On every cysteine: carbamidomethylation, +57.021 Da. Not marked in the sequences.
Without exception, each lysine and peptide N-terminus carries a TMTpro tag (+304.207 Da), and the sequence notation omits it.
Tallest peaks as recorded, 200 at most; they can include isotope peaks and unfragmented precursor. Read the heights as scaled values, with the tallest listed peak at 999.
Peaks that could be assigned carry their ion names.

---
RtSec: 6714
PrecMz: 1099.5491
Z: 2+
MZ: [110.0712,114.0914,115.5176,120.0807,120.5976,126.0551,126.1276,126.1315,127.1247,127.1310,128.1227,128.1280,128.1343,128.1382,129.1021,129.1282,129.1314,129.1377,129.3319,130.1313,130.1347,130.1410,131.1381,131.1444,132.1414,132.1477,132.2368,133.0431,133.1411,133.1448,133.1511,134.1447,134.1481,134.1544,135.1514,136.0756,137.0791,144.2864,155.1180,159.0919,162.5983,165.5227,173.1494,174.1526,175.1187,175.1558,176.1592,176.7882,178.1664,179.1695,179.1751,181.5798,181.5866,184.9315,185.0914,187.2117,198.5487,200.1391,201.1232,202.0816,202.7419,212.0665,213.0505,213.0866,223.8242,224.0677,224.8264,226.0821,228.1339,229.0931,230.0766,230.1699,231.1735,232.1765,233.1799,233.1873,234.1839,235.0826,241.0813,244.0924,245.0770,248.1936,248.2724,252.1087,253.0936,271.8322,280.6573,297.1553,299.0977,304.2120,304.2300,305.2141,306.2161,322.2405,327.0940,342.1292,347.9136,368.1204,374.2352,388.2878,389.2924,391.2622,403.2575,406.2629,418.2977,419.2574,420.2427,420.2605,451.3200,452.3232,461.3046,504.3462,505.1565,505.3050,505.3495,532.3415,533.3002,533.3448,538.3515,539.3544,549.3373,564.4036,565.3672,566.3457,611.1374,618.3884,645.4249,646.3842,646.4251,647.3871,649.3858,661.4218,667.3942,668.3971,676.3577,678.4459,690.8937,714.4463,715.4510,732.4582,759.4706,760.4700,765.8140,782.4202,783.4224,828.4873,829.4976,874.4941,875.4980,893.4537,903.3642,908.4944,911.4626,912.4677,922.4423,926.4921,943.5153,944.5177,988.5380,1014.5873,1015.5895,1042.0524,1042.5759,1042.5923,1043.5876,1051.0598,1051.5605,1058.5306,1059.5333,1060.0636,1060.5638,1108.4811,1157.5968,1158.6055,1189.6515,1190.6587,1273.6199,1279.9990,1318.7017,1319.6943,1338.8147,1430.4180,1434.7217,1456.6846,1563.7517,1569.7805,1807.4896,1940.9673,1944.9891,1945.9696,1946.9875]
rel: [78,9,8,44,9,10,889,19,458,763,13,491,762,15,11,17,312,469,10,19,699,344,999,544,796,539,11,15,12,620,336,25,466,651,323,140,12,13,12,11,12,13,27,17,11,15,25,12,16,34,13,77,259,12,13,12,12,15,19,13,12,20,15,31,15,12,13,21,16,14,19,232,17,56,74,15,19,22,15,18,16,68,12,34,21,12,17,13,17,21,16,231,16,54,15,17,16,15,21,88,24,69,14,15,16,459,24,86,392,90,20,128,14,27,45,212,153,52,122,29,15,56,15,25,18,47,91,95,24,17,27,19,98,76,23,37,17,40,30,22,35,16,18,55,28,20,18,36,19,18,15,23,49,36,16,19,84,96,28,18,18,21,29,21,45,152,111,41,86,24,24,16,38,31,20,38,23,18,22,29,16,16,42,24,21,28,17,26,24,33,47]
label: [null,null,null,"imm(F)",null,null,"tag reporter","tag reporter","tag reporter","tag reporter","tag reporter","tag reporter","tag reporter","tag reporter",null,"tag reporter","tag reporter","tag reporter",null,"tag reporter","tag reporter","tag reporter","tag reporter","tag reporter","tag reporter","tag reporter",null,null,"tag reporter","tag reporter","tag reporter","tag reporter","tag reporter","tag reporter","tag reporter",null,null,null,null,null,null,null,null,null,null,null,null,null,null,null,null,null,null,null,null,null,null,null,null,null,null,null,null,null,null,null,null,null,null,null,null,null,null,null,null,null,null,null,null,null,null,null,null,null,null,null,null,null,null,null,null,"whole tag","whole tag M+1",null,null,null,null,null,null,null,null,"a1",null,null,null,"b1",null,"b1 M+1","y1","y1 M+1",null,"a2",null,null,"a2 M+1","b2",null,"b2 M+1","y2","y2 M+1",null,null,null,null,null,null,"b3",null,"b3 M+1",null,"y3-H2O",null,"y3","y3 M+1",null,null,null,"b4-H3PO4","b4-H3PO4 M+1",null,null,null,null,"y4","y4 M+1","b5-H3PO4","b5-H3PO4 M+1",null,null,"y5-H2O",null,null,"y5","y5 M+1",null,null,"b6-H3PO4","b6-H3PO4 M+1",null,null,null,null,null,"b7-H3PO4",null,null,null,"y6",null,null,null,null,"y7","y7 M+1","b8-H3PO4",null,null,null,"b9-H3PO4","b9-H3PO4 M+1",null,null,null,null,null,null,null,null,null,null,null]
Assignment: NILS(+79.97)NDVFEDESK (firm)
Mass error: +1.6 ppm; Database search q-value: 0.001; Order not fixed by the main ion series: S4-D6

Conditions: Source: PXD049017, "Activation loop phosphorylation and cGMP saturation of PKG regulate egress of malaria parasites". The material is from Plasmodium falciparum 3D7. The sample: strain: 3D7; material: schizonts; treatment: compound 2 for 2 h then washout for 15 min; extract: phosphopeptides (SMOAC TiO2 and Fe-NTA), high pH reversed-phase fraction; tmt mix: PKG-GFP control, pkg T695A and pkg T695E lines (rapamycin treated), 3 biological x 2 technical replicates; fraction: 4. Proteins were subjected to digestion with trypsin. The mass spectrometer used was Orbitrap Eclipse, with HCD as the fragmentation method.